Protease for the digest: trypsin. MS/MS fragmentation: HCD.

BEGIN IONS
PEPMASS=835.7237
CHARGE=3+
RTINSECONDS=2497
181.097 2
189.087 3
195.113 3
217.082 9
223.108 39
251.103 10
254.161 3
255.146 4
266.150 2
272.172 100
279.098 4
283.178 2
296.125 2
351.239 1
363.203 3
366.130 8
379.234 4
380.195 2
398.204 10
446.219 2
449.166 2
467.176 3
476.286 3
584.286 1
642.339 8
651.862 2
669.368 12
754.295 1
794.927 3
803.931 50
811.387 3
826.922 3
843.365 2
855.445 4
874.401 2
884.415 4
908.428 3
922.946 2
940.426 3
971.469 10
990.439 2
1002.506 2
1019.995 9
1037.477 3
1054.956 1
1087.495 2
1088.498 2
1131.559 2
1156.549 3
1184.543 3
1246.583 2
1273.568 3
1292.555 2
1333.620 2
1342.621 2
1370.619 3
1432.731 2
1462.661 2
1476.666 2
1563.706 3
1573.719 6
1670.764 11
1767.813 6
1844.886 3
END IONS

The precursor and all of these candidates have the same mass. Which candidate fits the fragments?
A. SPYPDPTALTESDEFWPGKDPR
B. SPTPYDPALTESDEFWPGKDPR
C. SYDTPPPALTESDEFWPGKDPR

It's C: SYDTPPPALTESDEFWPGKDPR. b and y ions matched to peaks: 10 for A, 12 for B and 16 for C.

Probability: 99%
Peak identities: y2+ (272.172) | a2+ (223.108) | y6+ (669.368) | internal-PGKD (398.204) | y17++ (971.469) | b2+ (251.103) | internal-DT (217.082) | y18++ (1019.995) | b3+ (366.130) | y7+ (855.445) | y2-NH3+ (255.146) | internal-PPAL (379.234) | internal-YD (279.098) | y16+ (1844.886) | internal-PP (195.113) | internal-DT-CO (189.087) | y13+ (1563.706) | internal-PPPA (363.203) | b4+ (467.176) | y2-H2O+ (254.161) | internal-PPPAL (476.286) | y8+ (1002.506) | internal-PGK (283.178) | y11+ (1333.620) | internal-PPA (266.150) | y10+ (1246.583) | y16++ (922.946) | y9+ (1131.559) | b4-H2O+ (449.166) | y12+ (1462.661)